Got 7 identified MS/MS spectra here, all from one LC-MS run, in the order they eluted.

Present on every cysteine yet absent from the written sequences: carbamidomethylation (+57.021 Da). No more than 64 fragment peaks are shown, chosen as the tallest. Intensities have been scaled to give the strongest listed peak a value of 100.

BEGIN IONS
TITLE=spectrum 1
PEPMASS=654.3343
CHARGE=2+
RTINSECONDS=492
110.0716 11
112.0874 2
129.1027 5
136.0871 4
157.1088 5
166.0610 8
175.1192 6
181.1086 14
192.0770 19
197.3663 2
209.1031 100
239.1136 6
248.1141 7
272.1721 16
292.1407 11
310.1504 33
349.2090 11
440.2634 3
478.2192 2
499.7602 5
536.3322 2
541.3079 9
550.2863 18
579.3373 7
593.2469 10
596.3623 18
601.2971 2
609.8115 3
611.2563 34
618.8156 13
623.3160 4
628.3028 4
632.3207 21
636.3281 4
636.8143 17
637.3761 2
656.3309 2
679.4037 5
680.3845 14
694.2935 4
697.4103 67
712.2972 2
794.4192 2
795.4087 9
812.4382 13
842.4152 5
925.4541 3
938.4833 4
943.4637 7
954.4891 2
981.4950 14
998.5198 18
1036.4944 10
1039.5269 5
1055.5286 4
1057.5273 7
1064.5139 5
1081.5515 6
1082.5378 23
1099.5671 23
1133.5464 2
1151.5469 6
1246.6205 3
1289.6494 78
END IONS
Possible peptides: {"AHTWDTPARPR": "secure"}
Modifications: none
Formula: C57H86N20O16
Monoisotopic mass: 1306.6531 Da
From protein: Uncharacterized protein (SMACR_00005, A0A8S8ZEJ3)
Protein's organism: Sordaria macrospora
Order not fixed by the main ion series: P7-R9
Peaks accounted for: b2 = 209.10 | y6 = 697.41 | b5 = 611.26 | b3 = 310.15 | y9 = 1099.57 | y9-NH3 = 1082.54 | y5 = 596.36 | y9^2 = 550.29 | y8 = 998.52 | y2 = 272.17 | a2 = 181.11 | y8-NH3 = 981.50 | y6-NH3 = 680.38 | y10^2 = 618.82 | y7 = 812.44 | H immonium = 110.07 | b3-H2O = 292.14 | y6^2 = 349.21 | b5-H2O = 593.25 | b9 = 1036.49 | y7-NH3 = 795.41 | y5-NH3 = 579.34 | y1 = 175.12 | y9-H2O = 1081.55 | internal HT = 239.11 | y8^2 = 499.76 | y6-H2O = 679.40 | y1-H2O = 157.11 | b6-H2O = 694.29 | y10-H2O^2 = 609.81 | b10 = 1133.55 | R-NH3 immonium = 112.09 | y7-H2O = 794.42 | b4-H2O = 478.22

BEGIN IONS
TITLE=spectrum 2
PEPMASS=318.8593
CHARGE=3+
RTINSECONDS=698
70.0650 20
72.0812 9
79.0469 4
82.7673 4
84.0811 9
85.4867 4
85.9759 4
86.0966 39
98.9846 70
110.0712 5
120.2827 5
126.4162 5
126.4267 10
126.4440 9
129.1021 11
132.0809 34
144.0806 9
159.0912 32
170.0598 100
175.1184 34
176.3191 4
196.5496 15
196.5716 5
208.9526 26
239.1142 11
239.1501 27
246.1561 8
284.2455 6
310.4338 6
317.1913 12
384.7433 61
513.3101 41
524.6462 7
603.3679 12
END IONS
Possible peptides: {"WVRPVAAR": "secure"}
Modifications: none
Formula: C44H71N15O9
Monoisotopic mass: 953.5559 Da
From protein: Mediator of RNA polymerase II transcription subunit 11 (MED11, A0A8S8ZY85)
Protein's organism: Sordaria macrospora
Order not fixed by the main ion series: V2-R3, P4-V5
Peaks accounted for: y7^2 = 384.74 | y5 = 513.31 | y1 = 175.12 | W immonium = 159.09 | P immonium = 70.07 | y3 = 317.19 | V immonium = 72.08 | y2 = 246.16

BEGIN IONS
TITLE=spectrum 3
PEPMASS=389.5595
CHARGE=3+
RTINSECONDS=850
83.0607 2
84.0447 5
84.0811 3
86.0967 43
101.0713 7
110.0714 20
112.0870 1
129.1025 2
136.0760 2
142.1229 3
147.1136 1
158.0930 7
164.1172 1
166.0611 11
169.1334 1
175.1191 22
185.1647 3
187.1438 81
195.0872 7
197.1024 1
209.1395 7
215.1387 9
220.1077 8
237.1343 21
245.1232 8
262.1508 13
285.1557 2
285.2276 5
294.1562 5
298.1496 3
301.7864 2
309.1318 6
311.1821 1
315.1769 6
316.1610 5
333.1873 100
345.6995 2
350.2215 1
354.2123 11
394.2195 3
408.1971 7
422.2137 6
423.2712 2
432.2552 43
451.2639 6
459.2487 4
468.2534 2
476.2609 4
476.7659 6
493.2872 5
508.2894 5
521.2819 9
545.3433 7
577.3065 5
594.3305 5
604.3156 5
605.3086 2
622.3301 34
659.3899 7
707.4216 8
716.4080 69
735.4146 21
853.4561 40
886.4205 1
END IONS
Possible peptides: {"TIVHGNIVASR": "secure"}
Modifications: none
Formula: C50H87N17O15
Monoisotopic mass: 1165.6568 Da
From protein: Exportin-T (SMACR_02296, A0A8S8ZLK7)
Protein's organism: Sordaria macrospora
Order not fixed by the main ion series: T1-I2
Peaks accounted for: y3 = 333.19 | a2 = 187.14 | y7 = 716.41 | L/I immonium = 86.10 | y4 = 432.26 | y8 = 853.46 | b6 = 622.33 | y1 = 175.12 | b7 = 735.41 | internal VH = 237.13 | H immonium = 110.07 | y2 = 262.15 | b2 = 215.14 | y2-NH3 = 245.12 | a7 = 707.42 | y6 = 659.39 | y5 = 545.34 | internal VHGN = 408.20 | internal VH-CO = 209.14 | y1-NH3 = 158.09 | internal HG = 195.09 | internal HGN = 309.13 | y9^2 = 476.77 | y3-H2O = 315.18 | b4 = 451.26 | internal HGNI = 422.21 | b6-H2O = 604.32 | internal VHG = 294.16 | y3-NH3 = 316.16 | b5 = 508.29 | a4 = 423.27 | y9-NH3^2 = 468.25 | b6-NH3 = 605.31 | internal GNI = 285.16 | R-NH3 immonium = 112.09

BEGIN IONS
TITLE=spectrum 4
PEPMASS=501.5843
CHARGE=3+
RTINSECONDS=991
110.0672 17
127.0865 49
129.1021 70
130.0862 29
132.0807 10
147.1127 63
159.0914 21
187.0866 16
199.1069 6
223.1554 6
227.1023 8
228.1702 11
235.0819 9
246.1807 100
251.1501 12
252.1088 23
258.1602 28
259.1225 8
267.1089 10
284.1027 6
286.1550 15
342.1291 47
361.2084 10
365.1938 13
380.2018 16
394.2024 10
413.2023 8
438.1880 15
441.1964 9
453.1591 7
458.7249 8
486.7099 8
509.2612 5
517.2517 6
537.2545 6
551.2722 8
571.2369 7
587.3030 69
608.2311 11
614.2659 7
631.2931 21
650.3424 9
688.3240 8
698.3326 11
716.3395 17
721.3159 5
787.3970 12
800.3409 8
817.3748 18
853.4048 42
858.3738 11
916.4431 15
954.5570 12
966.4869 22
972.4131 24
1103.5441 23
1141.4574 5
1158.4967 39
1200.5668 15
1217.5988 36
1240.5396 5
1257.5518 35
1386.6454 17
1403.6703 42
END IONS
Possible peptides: {"VWNHLHEPEDVK": "secure"}
Modifications: none
Formula: C68H99N19O20
Monoisotopic mass: 1501.7314 Da
From protein: NADP-dependent oxidoreductase domain-containing protein (SMACR_05610, A0A8S8ZPD0)
Protein's organism: Sordaria macrospora
Order not fixed by the main ion series: P8-E9
Peaks accounted for: y2 = 246.18 | y1-H2O = 129.10 | y5 = 587.30 | y1 = 147.11 | internal PED = 342.13 | y11 = 1403.67 | y7 = 853.40 | y10 = 1217.60 | b10 = 1257.55 | y1-NH3 = 130.09 | a2 = 258.16 | internal NH = 252.11 | y9 = 1103.54 | y8 = 966.49 | W immonium = 159.09 | y11-NH3 = 1386.65 | y6 = 716.34 | b2 = 286.16 | y10-NH3 = 1200.57 | internal WNH = 438.19 | b7 = 916.44 | internal NHL = 365.19 | internal HL = 251.15 | b6 = 787.40 | y6-H2O = 698.33 | y2-H2O = 228.17 | internal HE = 267.11 | y3 = 361.21 | b6^2 = 394.20 | internal PEDV = 441.20 | b5 = 650.34 | internal WNHL = 551.27 | internal EP = 227.10 | b7^2 = 458.72 | b4 = 537.25 | internal HL-CO = 223.16 | internal EP-CO = 199.11 | internal HLHE = 517.25 | a4 = 509.26 | b10-NH3 = 1240.54

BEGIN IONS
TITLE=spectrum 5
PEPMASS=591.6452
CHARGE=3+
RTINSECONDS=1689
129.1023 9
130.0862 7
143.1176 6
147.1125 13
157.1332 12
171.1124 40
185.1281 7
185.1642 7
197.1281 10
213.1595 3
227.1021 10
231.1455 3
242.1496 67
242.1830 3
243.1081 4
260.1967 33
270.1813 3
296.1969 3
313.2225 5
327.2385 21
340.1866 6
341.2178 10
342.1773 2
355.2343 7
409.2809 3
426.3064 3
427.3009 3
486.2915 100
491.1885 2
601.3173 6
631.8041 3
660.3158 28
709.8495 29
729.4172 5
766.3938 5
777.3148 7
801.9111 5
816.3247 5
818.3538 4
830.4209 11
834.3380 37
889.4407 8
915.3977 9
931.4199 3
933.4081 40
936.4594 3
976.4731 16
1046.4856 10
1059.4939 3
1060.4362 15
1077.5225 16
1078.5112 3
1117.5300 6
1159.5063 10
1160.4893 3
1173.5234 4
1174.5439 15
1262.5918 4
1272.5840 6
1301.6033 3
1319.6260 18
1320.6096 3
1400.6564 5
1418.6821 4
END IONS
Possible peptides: {"LGAIVGGQTSCKDPEIK": "secure"}
Modifications: only the fixed ones
Formula: C75H129N21O26S
Monoisotopic mass: 1771.9138 Da
From protein: prephenate dehydrogenase (NADP(+)) (SMACR_01902, A0A8S8ZX30)
Protein's organism: Sordaria macrospora
Order not fixed by the main ion series: G7-Q8, P14-E15
Peaks accounted for: y4 = 486.29 | b3 = 242.15 | b2 = 171.11 | y2 = 260.20 | y13^2 = 709.85 | y12^2 = 660.32 | a4 = 327.24 | y12 = 1319.63 | y8 = 976.47 | y9 = 1077.52 | y1 = 147.11 | internal AI-CO = 157.13 | y16^2 = 830.42 | internal PE = 227.10 | internal GAIV = 341.22 | y1-H2O = 129.10 | y7 = 889.44 | y1-NH3 = 130.09 | internal IV-CO = 185.16 | b4 = 355.23 | internal AI = 185.13 | y5 = 601.32 | a2 = 143.12 | internal PEI = 340.19 | y14^2 = 766.39 | y6 = 729.42 | y15^2 = 801.91 | y11 = 1262.59 | y13 = 1418.68 | internal GGQ = 243.11 | y11^2 = 631.80 | y12-H2O = 1301.60 | internal IV = 213.16 | internal IVG = 270.18 | internal SCKD = 491.19 | internal VGGQ = 342.18

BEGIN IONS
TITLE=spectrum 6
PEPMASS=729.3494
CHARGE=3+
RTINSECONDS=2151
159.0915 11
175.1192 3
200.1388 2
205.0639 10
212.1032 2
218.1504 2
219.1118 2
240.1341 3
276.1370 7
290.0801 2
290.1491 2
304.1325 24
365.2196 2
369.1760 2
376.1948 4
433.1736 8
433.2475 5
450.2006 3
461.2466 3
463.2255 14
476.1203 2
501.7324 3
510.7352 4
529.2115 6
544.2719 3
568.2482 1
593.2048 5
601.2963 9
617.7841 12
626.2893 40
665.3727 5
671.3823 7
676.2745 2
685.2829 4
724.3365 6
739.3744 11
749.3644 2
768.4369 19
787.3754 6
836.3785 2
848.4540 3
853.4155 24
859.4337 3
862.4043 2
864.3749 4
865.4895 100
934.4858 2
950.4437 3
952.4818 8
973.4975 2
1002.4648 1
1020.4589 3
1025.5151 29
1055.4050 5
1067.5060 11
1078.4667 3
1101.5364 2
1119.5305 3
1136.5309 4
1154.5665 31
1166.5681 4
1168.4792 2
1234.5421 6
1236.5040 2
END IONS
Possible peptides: {"VGWSTHGHSAVDVNIYSSGGR": "secure"}
Modifications: none
Formula: C94H140N30O31
Monoisotopic mass: 2185.0301 Da
From protein: Alkaline phosphatase (SMACR_01952, A0A8S8ZLL2)
Protein's organism: Sordaria macrospora
Order not fixed by the main ion series: V1-H8, S9-A10, S18-G20
Peaks accounted for: y6 = 626.29 | y8 = 853.42 | y5 = 463.23 | b12^2 = 617.78 | W immonium = 159.09 | y10 = 1067.51 | y7 = 739.37 | y9 = 952.48 | b12 = 1234.54 | b14^2 = 724.34 | y11 = 1166.57 | b10^2 = 510.74 | y4 = 376.19 | b10-H2O^2 = 501.73 | y1 = 175.12 | b11 = 1119.53 | b10 = 1020.46 | b8 = 862.40 | y9-H2O = 934.49 | b11-H2O = 1101.54 | y8-NH3 = 836.38 | b10-H2O = 1002.46
Another precursor seems to contribute: M[Oxidation]GVECPPPLTNAR/2 at m/z 729.35, with b2 = 205.06 | b3 = 304.13 | b4 = 433.17 | y4 = 461.25 | b5 = 593.20 | y6 = 671.38 | y7 = 768.44 | y8 = 865.49 | y9 = 1025.52 | y10 = 1154.57

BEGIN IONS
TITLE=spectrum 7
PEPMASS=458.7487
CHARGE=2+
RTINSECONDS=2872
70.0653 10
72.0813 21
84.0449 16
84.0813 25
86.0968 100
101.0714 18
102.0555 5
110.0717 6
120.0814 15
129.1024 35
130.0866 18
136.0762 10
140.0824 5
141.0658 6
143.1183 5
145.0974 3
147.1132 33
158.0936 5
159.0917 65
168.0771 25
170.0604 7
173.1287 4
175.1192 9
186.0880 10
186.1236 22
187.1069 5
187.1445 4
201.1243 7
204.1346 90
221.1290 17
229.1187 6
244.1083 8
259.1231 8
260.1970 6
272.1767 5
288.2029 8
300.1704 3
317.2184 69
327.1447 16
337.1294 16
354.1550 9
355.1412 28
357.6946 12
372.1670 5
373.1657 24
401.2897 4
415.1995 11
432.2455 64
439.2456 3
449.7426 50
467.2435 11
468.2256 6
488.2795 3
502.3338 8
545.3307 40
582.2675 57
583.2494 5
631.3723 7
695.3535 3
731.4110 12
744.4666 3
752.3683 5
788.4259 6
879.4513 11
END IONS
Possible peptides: {"QGWLDIGK": "secure"}
Modifications: none
Formula: C42H65N11O12
Monoisotopic mass: 915.4814 Da
From protein: Pseudouridine synthase I TruA alpha/beta domain-containing protein (SMACR_02466, A0A8S8ZTJ3)
Protein's organism: Sordaria macrospora
Order not fixed by the main ion series: none
Peaks accounted for: L/I immonium = 86.10 | y2 = 204.13 | y3 = 317.22 | W immonium = 159.09 | y4 = 432.25 | b5-H2O = 582.27 | prec-H2O^2 = 449.74 | y5 = 545.33 | y1-H2O = 129.10 | y1 = 147.11 | b3-NH3 = 355.14 | K-NH3 immonium = 84.08 | b2-H2O = 168.08 | y2-H2O = 186.12 | y1-NH3 = 130.09 | a1 = 101.07 | Q-NH3 immonium = 84.04 | y6 = 731.41 | y6-NH3^2 = 357.69 | b4-H2O = 467.24 | internal WLD = 415.20 | b2 = 186.09 | b3-H2O = 354.16 | internal GW = 244.11 | internal LD-CO = 201.12 | b4-NH3 = 468.23 | internal LD = 229.12 | y7 = 788.43 | b7-H2O = 752.37 | a2 = 158.09 | y2-NH3 = 187.11 | b3 = 372.17 | b5-NH3 = 583.25 | internal WL-CO = 272.18 | internal WL = 300.17 | b6-H2O = 695.35

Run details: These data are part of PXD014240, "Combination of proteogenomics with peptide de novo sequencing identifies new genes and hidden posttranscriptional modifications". Source species: Sordaria macrospora. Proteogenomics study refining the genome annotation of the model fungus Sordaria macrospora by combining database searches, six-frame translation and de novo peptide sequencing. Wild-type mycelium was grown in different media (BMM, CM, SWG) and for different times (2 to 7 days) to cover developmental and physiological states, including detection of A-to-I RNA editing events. The sample: strain: R19027 (wild type); genotype: wild type; genome: PRJNA391581; material: mycelium; time: 7 days; medium: BMM liquid medium; method: trypsin digestion, pH 8. Proteins were digested with trypsin.